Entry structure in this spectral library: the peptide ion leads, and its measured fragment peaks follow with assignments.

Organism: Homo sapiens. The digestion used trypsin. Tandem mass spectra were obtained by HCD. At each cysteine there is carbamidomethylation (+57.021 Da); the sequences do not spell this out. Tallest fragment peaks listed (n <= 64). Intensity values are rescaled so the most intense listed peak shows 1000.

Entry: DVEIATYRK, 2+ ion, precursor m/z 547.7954
110.071[438];116.016[169];117.103[59];120.081[1000];129.102[262] = y1-H2O;
130.086[147] = y1-NH3;133.043[124];136.076[182] = imm Y;147.113[185] = y1;157.134[46];
159.092[48];159.113[47];161.038[248];162.092[41];175.119[75];
185.093[37];187.108[379] = a2;207.114[76];213.033[69];213.088[71];
215.103[137] = b2;215.139[56];219.149[231];220.075[38];226.083[46];
231.025[106];244.094[38];248.070[95];257.161[33];258.145[37];
259.022[125];261.156[45];267.110[42];269.108[63];276.047[250];
296.124[32];301.131[33];304.041[89];314.135[50];317.093[42];
317.219[36];344.145[93] = b3;376.220[52] = y6++;395.692[144];398.147[39];
431.746[42] = y7-H2O++;477.252[53];510.268[60];513.178[39];516.241[53];
567.325[64] = y4;578.297[154];616.279[72];638.363[178] = y5;644.270[41];
676.336[102];693.324[155];751.447[120] = y6;752.406[32];790.375[245];
827.382[32];880.486[135] = y7;883.434[32];928.420[41]
Probability correct: 0.99

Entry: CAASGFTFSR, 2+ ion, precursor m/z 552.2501
110.071[250];112.088[79] = imm R-NH3;113.070[176];113.252[73];120.081[216] = imm F;
129.102[142];133.043[346] = a1;136.076[270];141.066[125] = internal-AS-H2O;144.012[77];
159.058[77];159.076[73] = internal-AS;159.113[89];175.119[259] = y1;187.053[129];
204.080[1000] = a2;215.140[219];232.075[445] = b2;303.113[260] = b3;312.093[81];
322.187[261];324.162[84];409.220[127] = y3;472.646[83];510.264[131] = y4;
629.977[86];639.378[93];657.331[192] = y5;685.341[93];714.356[399] = y6;
715.373[91];768.921[86];801.386[642] = y7;872.425[832] = y8;889.464[99];
943.463[183] = y9
Probability correct: 0.99

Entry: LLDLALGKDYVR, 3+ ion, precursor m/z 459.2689
110.072[124];120.081[278];129.102[250];130.087[53];131.105[34];
136.076[171] = imm Y;145.110[37];157.134[142] = internal-LA-CO;159.092[106];171.114[37] = internal-LG;
175.119[243] = y1;185.128[77] = internal-LA;186.125[127] = internal-GK;197.127[38];199.181[468] = a2;
201.123[797] = internal-LD-CO;227.177[124] = b2;229.119[646] = internal-LD;274.186[47] = y2;276.165[44];
300.155[328] = internal-DLA;342.204[161] = b3;369.202[136] = y6++;413.241[123] = internal-LDLA;425.742[188] = y7++;
437.250[226] = y3;461.260[184] = y8++;517.806[67] = y9++;519.988[45];552.278[248] = y4;
575.318[156] = y10++;635.117[44];635.296[40];680.371[151] = y5;720.380[90];
737.393[1000] = y6;850.480[468] = y7;852.497[45];921.514[346] = y8;1034.604[69] = y9
Probability correct: 0.99

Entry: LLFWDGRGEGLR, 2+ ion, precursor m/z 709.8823
110.071[95];112.087[79] = imm R-NH3;120.081[598] = imm F;129.102[237];136.075[254];
147.112[57];158.092[81] = y1-NH3;159.076[70];159.091[240] = imm W;175.087[80];
175.119[586] = y1;183.113[95];183.149[64];199.181[596] = a2;201.124[79];
211.107[78];227.176[499] = b2;228.134[229];233.165[120];239.151[73];
240.135[89];242.150[113];244.129[162];257.160[57];278.114[56];
288.134[78];288.202[55] = y2;301.189[157];306.162[79] = internal-FW-CO;334.153[56] = internal-FW;
345.225[258] = y3;372.224[92];372.709[1000] = y7++;374.245[88] = b3;506.235[95];
523.260[57] = y9++;531.287[158] = y5;588.296[165];588.783[63];596.794[193] = y10++;
613.365[62];653.337[124] = y11++;677.357[101];692.359[75];700.875[158] = p-H2O++;
701.365[112] = p-NH3++;727.386[261] = y7-NH3;744.409[70] = y7;799.446[59];842.410[350] = y8-NH3;
985.487[89];1001.533[78];1018.488[63];1028.493[398] = y9-NH3;1046.540[110] = a9;
1074.536[127] = b9;1131.567[102] = b10;1132.556[104];1174.581[66] = y10-H2O;1175.558[405] = y10-NH3;
1216.655[177];1244.636[141] = b11;1262.653[110];1288.639[107] = y11-NH3
Probability correct: 0.99